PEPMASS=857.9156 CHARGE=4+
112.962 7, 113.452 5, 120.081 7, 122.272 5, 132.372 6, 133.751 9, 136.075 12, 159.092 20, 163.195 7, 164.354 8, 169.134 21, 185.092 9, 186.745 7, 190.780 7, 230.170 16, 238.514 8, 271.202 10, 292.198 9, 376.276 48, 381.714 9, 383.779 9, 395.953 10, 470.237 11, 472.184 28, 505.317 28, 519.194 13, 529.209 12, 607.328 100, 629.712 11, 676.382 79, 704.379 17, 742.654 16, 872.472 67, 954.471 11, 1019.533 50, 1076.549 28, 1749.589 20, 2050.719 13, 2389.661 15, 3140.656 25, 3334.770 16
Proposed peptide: (+229.16)-FTEPPAFGPVC(+57.02)DLLWSDPSEDYGNEK(+229.16)
Match confidence: good, 90%
Not ruled out: none in contention
Monoisotopic mass: 3427.6324 Da; Error: +0.3 ppm; Matched intensity: 65%; Order not shown by the fragments: F1-E3, P5-A6, P9-E20, D21-Y22, G23-N24
Labelled peaks: 120.081 -> F immonium; 136.075 -> Y immonium; 159.092 -> W immonium; 185.092 -> int. PS; 230.170 -> whole tag; 376.276 -> y1; 470.237 -> int. PPAFG; 472.184 -> int. PVC(+57.02)D; 505.317 -> y2; 607.328 -> b3; 676.382 -> y4; 704.379 -> b4; 872.472 -> b6; 954.471 -> y6; 1019.533 -> b7; 1076.549 -> b8

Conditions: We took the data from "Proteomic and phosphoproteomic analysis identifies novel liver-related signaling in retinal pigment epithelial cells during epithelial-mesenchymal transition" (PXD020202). Sample organism: Homo sapiens. Urea lysis, reduction/alkylation, trypsin digestion, TMT 10-plex labelling, high-pH reversed-phase fractionation (24 global, 12 Fe3+-IMAC phospho fractions), nano C18 LC on Q Exactive, data-dependent HCD top 12. Conditions of this sample: strain: hiPSC-derived retinal pigment epithelium (from IMR-90 fibroblast iPSCs); material: cells. Proteins were subjected to digestion with trypsin. Instrument of acquisition: Q Exactive. The software merged each recognised isotope cluster into one peak at charge 1.